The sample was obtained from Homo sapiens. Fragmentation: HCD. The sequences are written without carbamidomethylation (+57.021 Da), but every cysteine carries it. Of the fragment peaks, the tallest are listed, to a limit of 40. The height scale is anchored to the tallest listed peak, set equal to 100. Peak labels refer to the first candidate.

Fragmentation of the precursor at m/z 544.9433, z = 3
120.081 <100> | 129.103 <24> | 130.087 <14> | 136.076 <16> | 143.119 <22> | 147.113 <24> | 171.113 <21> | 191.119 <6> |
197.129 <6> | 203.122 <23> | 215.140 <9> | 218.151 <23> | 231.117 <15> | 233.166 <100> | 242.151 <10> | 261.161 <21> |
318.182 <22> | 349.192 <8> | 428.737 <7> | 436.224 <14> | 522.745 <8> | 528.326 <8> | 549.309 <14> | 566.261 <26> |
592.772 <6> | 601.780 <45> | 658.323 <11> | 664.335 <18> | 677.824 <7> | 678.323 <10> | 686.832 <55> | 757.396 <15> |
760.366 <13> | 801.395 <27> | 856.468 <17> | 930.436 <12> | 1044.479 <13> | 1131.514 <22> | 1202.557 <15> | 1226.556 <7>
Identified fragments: a2 (233.17); F immonium (120.08); y13++ (686.83); y11++ (601.78); y7 (801.40); y10++ (566.26); y1-H2O (129.10); y1 (147.11); y2 (218.15); y10 (1131.51); b3 (318.18); internal GL-CO (143.12); internal GL (171.11); b2 (261.16); y6 (664.34); y11 (1202.56); y1-NH3 (130.09); y5 (549.31); y4 (436.22); y9 (1044.48); y14++ (760.37); y8 (930.44); y12++ (658.32); y13-NH3++ (678.32); internal GLA (242.15); y3 (349.19); y9++ (522.75); y13-H2O++ (677.82); y11-H2O++ (592.77)
Best match: LFGLASNEHDLSMAK
Match probability: 99%
Mods: none | Chemical formula: C71H113N19O23S | Mass error: +6.3 ppm | Intensity explained: 85% | Precursor neutral mass: 1631.808 Da | Residues the ladder does not order: none